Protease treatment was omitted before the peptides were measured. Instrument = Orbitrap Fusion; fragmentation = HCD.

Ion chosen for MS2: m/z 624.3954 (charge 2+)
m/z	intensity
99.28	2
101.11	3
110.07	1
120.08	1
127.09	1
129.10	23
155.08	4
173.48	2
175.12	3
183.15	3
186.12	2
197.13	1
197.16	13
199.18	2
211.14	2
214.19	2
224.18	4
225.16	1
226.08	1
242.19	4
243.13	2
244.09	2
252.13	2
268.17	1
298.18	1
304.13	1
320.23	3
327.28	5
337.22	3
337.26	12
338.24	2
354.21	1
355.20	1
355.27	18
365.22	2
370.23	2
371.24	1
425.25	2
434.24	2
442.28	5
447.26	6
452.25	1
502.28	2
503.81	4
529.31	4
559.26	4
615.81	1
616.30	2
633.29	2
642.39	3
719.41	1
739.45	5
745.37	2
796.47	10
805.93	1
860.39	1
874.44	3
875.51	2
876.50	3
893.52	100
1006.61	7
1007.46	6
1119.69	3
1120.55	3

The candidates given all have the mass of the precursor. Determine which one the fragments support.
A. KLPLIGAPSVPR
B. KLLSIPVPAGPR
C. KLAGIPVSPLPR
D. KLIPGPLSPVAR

KLIPGPLSPVAR, labeled D. Match counts for b and y ions: 7 for A, 8 for B, 5 for C and 14 for D.

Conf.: confident
Labelled peaks:
a1: 101.11
int PG-CO: 127.09
int PG: 155.08
y1: 175.12
int IP-CO: 183.15
int PV: 197.13
int IP: 211.14
a2: 214.19
b2-H2O: 224.18
b2-NH3: 225.16
b2: 242.19
int PGP: 252.13
int IPG: 268.17
int PLS: 298.18
a3: 327.28
b3-H2O: 337.26
b3-NH3: 338.24
int GPLS: 355.20
b3: 355.27
int IPGP: 365.22
y7 2+: 370.23
y4-NH3: 425.25
y4: 442.28
y9 2+: 447.26
int PGPLS: 452.25
y10 2+: 503.81
y5: 529.31
y6: 642.39
y7: 739.45
y8: 796.47
y9-H2O: 875.51
y9-NH3: 876.50
y9: 893.52
y10: 1006.61
y11: 1119.69